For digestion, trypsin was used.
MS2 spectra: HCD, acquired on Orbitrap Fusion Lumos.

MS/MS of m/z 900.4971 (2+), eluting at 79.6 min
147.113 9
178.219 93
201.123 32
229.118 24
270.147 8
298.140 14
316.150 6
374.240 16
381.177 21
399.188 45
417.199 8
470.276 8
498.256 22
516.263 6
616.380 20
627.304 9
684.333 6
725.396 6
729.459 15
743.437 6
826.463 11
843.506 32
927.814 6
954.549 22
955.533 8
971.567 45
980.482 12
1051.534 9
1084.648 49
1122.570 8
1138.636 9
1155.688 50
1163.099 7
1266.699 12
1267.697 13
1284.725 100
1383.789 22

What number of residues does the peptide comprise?
The peptide is 15 residues long.

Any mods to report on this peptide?
Yes; a diglycine remnant of ubiquitin on K12.

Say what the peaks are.
| m/z | ion |
|---|---|
| 147.113 | y(1) |
| 374.240 | y(3) |
| 616.380 | y(4) |
| 729.459 | y(5) |
| 843.506 | y(6) |
| 971.567 | y(7) |
| 1084.648 | y(8) |
| 1155.688 | y(9) |
| 1284.725 | y(10) |
| 1383.789 | y(11) |
| 229.118 | b(2) |
| 316.150 | b(3) |
| 417.199 | b(4) |
| 516.263 | b(5) |
| 954.549 | y(7)-17 |
| 1267.697 | y(10)-17 |
| 298.140 | b(3)-18 |
| 399.188 | b(4)-18 |
| 498.256 | b(5)-18 |
| 627.304 | b(6)-18 |
| 201.123 | a(2) |
| 470.276 | internal NLK[GG] |

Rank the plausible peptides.
1. DLSTVEALQNLK[GG]NLK - 0.99

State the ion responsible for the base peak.
The ion y(10) gives the peak at m/z 1284.725; it corresponds to the last 10 residues (EALQNLKNLK), charge 1+.

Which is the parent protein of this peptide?
Acidic leucine-rich nuclear phosphoprotein 32 family member E (ANP32E, Q9BTT0), residues 102 to 116.

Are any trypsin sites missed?
None were missed.

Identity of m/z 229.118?
m/z 229.118 is labelled b(2), which refers to the first 2 residues (DL), charge 1+.